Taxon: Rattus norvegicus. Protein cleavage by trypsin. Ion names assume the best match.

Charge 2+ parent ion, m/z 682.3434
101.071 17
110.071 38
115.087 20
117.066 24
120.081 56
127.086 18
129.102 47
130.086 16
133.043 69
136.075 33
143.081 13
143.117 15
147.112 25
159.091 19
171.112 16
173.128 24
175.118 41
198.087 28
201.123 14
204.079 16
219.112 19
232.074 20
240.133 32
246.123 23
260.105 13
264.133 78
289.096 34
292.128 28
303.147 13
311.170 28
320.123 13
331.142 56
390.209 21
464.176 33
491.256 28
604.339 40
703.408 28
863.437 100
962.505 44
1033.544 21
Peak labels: [(175.118, "y1"), (390.209, "y4"), (491.256, "y5"), (604.339, "y6"), (703.408, "y7"), (863.437, "y8"), (962.505, "y9"), (1033.544, "y10"), (171.112, "b2"), (331.142, "b3"), (143.117, "a2"), (303.147, "a3"), (289.096, "internal GC(cam)A"), (133.043, "imm(C(cam))")]
Possible sequences: {"LGC(cam)AVC(cam)VLTGASR": 0.99}
Modifications: carbamidomethylation on C3 and carbamidomethylation on C6; Mass error: -1.9 ppm; Bond coverage: 9 of 12; From protein: Sepiapterin reductase (Spr, P18297); Order not fixed by the main ion series: L1-G2, G10-S12